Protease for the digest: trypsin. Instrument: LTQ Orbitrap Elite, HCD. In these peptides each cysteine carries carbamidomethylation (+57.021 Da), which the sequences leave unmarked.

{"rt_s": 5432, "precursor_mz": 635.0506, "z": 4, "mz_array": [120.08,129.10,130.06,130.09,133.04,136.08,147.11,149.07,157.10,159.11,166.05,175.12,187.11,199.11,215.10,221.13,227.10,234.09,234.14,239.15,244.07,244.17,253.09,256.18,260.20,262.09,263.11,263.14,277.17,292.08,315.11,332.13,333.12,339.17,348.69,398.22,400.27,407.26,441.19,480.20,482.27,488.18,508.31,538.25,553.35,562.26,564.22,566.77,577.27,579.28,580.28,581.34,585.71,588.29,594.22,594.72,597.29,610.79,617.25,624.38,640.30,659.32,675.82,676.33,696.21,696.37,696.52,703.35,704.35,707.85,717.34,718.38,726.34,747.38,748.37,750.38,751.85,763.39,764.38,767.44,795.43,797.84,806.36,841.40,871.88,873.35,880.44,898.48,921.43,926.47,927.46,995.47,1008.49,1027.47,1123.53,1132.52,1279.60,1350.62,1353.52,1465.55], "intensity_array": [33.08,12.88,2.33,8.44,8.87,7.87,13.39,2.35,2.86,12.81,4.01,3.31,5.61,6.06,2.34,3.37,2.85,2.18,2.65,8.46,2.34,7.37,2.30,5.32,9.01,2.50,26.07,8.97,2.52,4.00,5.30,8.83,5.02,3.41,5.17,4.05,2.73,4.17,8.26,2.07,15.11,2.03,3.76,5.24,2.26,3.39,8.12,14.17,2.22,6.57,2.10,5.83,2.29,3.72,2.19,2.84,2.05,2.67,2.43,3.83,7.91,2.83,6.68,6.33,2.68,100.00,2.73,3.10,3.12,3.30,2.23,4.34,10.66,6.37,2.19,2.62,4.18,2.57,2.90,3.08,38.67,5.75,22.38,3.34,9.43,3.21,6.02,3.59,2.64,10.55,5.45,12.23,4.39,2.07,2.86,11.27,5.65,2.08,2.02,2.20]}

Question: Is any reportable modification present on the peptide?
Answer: No, nothing to report.

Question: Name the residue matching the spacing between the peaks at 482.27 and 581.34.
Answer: It works out to 99.07, which fits valine (V) (residue mass 99.07).

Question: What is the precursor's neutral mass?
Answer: 2536.173 Da, i.e. (m/z − 1.00728) × 4.

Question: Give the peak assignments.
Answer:
147.11	y1 +K
260.20	y2 +L
407.26	y3 +F
508.31	y4 +T
880.44	y7 +NEE
995.47	y8 +D
1132.52	y9 +H
566.77	y9++
1279.60	y10 +F
640.30	y10++
1350.62	y11 +A
675.82	y11++
726.34	y12++ +T
806.36	y13++ +C
871.88	y14++ +M
256.18	b2 +VR
482.27	b4 +PE
581.34	b5 +V
696.37	b6 +D
348.69	b6++
795.43	b7 +V
398.22	b7++
926.47	b8 +M
129.10	y1-H2O
130.09	y1-NH3
717.34	y12-H2O++
797.84	y13-NH3++
239.15	b2-NH3
120.08	b2-NH3++
553.35	a5
767.44	a7
898.48	a8
187.11	int(VD-CO)
199.11	int(PE-CO)
215.10	int(VD)
227.10	int(PE)
234.09	int(CT-CO)
244.07	int(CT-H2O)
253.09	int(HD)
262.09	int(CT)
292.08	int(MC)
315.11	int(CTA-H2O)
333.12	int(CTA)
441.19	int(PEVD)
133.04	imm C(cam)

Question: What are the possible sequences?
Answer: VRPEVDVMCTAFHDNEETFLK [0.99]

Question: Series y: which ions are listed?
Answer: y1, y2, y3, y4, y7, y8, y9, y10, y11, y12, y13 and y14.

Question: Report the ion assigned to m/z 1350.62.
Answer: The ion y11 gives the peak at m/z 1350.62; it corresponds to the last 11 residues (AFHDNEETFLK), charge 1+.